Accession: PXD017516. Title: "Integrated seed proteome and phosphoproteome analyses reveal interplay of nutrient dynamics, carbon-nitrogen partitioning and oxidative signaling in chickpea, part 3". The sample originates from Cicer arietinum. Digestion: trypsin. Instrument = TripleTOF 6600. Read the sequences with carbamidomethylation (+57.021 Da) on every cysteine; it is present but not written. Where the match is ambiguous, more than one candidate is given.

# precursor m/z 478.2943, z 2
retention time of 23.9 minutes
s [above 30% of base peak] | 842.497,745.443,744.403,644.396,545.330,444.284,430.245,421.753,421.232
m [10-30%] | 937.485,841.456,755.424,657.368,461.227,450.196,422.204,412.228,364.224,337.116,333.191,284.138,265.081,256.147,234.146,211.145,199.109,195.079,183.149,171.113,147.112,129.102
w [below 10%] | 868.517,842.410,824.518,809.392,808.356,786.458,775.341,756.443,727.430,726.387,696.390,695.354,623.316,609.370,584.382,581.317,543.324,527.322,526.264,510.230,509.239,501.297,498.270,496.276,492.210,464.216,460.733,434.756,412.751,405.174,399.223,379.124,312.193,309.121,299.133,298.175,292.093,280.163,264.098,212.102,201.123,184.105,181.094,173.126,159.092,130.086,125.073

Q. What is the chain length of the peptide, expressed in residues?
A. 9 residues in total.

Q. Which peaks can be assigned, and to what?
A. 147.112 -> y1; 234.146 -> y2; 444.284 -> y4; 545.330 -> y5; 644.396 -> y6; 745.443 -> y7; 842.497 -> y8; 421.753 -> y8++; 211.145 -> b2; 312.193 -> b3; 609.370 -> b6; 129.102 -> y1-H2O; 130.086 -> y1-NH3; 527.322 -> y5-H2O; 727.430 -> y7-H2O; 364.224 -> y7-H2O++; 412.751 -> y8-H2O++; 183.149 -> a2; 171.113 -> int PT-CO; 199.109 -> int PT; 201.123 -> int TV; 298.175 -> int PTV; 399.223 -> int PTVT; 496.276 -> int PTVTP

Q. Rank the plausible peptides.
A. LPTVTPLSK (0.99)

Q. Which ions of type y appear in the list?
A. y1, y2, y4, y5, y6, y7 and y8.

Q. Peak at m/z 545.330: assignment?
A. Identity of m/z 545.330: y5 - the last 5 residues (TPLSK), charge 1+.